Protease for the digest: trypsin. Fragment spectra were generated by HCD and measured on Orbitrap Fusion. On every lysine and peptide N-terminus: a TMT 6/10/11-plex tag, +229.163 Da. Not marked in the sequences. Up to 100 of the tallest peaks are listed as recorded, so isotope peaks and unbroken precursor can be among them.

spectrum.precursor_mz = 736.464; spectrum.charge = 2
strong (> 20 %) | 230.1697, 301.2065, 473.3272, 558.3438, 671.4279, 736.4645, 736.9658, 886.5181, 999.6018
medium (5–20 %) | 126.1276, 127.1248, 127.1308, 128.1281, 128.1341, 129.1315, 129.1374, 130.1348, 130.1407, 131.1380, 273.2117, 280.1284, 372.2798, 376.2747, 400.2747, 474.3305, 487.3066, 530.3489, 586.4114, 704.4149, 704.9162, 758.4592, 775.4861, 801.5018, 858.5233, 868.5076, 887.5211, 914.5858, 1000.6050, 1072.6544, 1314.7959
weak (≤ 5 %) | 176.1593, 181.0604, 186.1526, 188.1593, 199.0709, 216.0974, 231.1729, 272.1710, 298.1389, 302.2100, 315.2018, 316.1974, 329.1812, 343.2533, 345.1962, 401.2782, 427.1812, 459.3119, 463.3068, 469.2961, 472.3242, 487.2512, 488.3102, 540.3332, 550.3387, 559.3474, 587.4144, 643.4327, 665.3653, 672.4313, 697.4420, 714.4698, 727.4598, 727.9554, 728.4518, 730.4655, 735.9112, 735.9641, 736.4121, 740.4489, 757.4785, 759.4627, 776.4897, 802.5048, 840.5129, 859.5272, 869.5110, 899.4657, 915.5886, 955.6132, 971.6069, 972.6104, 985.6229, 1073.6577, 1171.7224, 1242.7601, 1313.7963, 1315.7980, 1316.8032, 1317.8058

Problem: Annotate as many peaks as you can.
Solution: reporter ion 126.1276 | reporter ion 127.1248 | reporter ion 127.1308 | reporter ion 128.1281 | reporter ion 128.1341 | reporter ion 129.1315 | reporter ion 129.1374 | reporter ion 130.1348 | reporter ion 130.1407 | reporter ion 131.1380 | SQ internal 216.0974 | tag ion 230.1697 | tag ion isotope 231.1729 | a1+ 273.2117 | b1+ 301.2065 | b1+ isotope 302.2100 | LSQ internal 329.1812 | a2+ 372.2798 | y1+ 376.2747 | b2+ 400.2747 | b2+ isotope 401.2782 | a3+ 459.3119 | b3-H2O+ 469.2961 | y2+ 473.3272 | y2+ isotope 474.3305 | b3+ 487.3066 | b3+ isotope 488.3102 | a4+ 530.3489 | b4-H2O+ 540.3332 | b4+ 558.3438 | b4+ isotope 559.3474 | y3+ 586.4114 | y3+ isotope 587.4144 | a5+ 643.4327 | b5+ 671.4279 | b5+ isotope 672.4313 | y4-NH3+ 697.4420 | y4+ 714.4698 | precursor-H2O++ 727.4598 | precursor-NH3++ 727.9554 | precursor-NH3++ isotope 728.4518 | a6+ 730.4655 | precursor++ 736.4645 | precursor++ isotope 736.9658 | b6-H2O+ 740.4489 | b6+ 758.4592 | b6+ isotope 759.4627 | y5+ 801.5018 | y5+ isotope 802.5048 | a7+ 858.5233 | a7+ isotope 859.5272 | b7-H2O+ 868.5076 | b7-H2O+ isotope 869.5110 | b7+ 886.5181 | b7+ isotope 887.5211 | y6+ 914.5858 | y6+ isotope 915.5886 | a8+ 971.6069 | a8+ isotope 972.6104 | y7+ 985.6229 | b8+ 999.6018 | b8+ isotope 1000.6050 | y8+ 1072.6544 | y8+ isotope 1073.6577 | y9+ 1171.7224

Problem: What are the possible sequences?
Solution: AVSALSQIPK (99%)

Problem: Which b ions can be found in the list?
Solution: b1, b2, b3, b4, b5, b6, b7 and b8.

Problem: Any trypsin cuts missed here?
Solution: Zero.

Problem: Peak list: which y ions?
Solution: y1, y2, y3, y4, y5, y6, y7, y8 and y9.